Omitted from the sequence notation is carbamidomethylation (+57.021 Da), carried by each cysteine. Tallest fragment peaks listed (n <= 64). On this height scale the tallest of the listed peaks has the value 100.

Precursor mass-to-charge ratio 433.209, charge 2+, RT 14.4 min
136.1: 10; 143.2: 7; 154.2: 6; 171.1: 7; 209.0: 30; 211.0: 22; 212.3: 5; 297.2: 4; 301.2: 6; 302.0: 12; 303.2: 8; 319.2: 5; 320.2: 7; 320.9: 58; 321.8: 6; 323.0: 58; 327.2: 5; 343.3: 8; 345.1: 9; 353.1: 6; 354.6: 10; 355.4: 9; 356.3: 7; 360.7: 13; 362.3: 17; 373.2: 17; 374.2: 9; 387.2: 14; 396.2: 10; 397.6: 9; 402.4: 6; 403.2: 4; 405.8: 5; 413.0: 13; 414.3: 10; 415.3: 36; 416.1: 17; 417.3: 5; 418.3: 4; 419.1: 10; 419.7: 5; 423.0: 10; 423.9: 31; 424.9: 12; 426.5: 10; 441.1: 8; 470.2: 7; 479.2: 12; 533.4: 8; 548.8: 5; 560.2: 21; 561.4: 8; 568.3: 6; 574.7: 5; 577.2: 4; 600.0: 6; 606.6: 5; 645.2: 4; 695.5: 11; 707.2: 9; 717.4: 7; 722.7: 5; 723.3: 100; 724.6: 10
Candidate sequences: {"AAYYYSK": 0.80, "something else": 0.20}
Measured neutral mass: 864.403 Da
Ion assignments:
136.1: 10 Imm-Y; 143.2: 7 b2; 154.2: 6 ?; 171.1: 7 ?; 209.0: 30 ?; 211.0: 22 ?; 212.3: 5 ?; 297.2: 4 ?; 301.2: 6 ?; 302.0: 12 ?; 303.2: 8 ?; 319.2: 5 ?; 320.2: 7 ?; 320.9: 58 ?; 321.8: 6 ?; 323.0: 58 ?; 327.2: 5 ?; 343.3: 8 ?; 345.1: 9 ?; 353.1: 6 ?; 354.6: 10 ?; 355.4: 9 ?; 356.3: 7 ?; 360.7: 13 ?; 362.3: 17 y5++; 373.2: 17 ?; 374.2: 9 ?; 387.2: 14 ?; 396.2: 10 ?; 397.6: 9 ?; 402.4: 6 ?; 403.2: 4 ?; 405.8: 5 ?; 413.0: 13 ?; 414.3: 10 ?; 415.3: 36 ?; 416.1: 17 ?; 417.3: 5 ?; 418.3: 4 ?; 419.1: 10 ?; 419.7: 5 ?; 423.0: 10 ?; 423.9: 31 prec-H2O++; 424.9: 12 ?; 426.5: 10 ?; 441.1: 8 ?; 470.2: 7 ?; 479.2: 12 ?; 533.4: 8 ?; 548.8: 5 ?; 560.2: 21 y4; 561.4: 8 ?; 568.3: 6 ?; 574.7: 5 ?; 577.2: 4 ?; 600.0: 6 ?; 606.6: 5 ?; 645.2: 4 ?; 695.5: 11 ?; 707.2: 9 ?; 717.4: 7 ?; 722.7: 5 ?; 723.3: 100 y5; 724.6: 10 ?

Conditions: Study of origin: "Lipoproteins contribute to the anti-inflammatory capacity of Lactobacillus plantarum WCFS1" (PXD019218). Sample species: Lactiplantibacillus plantarum WCFS1. The sample: strain: WCFS1; material: culture supernatant proteins; medium: chemically defined medium; extract: TCA precipitation, SDS-PAGE gel slices; genotype: lgt deletion mutant; fraction: gel slice 1. The digestion used trypsin. Precursors were fragmented using CID; instrument: LTQ Orbitrap. Fragment masses are of low resolution, good to about 0.5 m/z.